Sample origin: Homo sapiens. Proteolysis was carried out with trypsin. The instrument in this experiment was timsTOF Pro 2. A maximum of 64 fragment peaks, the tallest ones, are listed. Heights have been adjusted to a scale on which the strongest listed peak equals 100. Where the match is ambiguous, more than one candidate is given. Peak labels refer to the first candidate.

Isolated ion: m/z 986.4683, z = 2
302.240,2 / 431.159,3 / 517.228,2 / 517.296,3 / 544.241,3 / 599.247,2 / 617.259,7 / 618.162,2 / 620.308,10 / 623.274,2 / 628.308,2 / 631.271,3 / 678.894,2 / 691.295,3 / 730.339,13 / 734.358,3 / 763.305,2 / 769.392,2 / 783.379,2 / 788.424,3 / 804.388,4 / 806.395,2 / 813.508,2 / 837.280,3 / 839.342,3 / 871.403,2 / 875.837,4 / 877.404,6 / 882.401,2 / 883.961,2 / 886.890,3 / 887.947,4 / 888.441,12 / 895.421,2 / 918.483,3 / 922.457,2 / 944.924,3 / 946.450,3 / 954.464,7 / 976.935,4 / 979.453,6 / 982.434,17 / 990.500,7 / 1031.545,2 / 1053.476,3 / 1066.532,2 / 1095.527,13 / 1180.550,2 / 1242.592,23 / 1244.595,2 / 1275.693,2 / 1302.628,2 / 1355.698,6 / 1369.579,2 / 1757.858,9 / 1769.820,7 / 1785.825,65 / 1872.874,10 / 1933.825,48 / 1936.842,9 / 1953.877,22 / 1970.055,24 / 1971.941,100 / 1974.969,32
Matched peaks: 1785.825 = y16, 1242.592 = y11, 982.434 = y9, 730.339 = b7, 1095.527 = y10, 1872.874 = y17, 620.308 = y6, 990.500 = b9, 954.464 = prec-CH4SO^2, 617.259 = b6, 1355.698 = y12, 877.404 = b8, 734.358 = y7, 431.159 = internal-PDM(+15.99)A, 544.241 = internal-PDM(+15.99)AI, 599.247 = b6-H2O
Putative peptide: VSPDM(+15.99)AIFITM(+15.99)NPGYAGR (confidence 0.90)
Modifications: oxidation on M5 and oxidation on M11
Formula: C86H134N22O27S2
Precursor mass error: -0.5 ppm
Cleavages seen: 8 of 17
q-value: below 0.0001
From protein: Cytoplasmic dynein 1 heavy chain 1 (DYNC1H1, Q14204)
Position in protein: 2008-2025
Residues the ladder does not order: P3-A6, T10-M11, P13-R18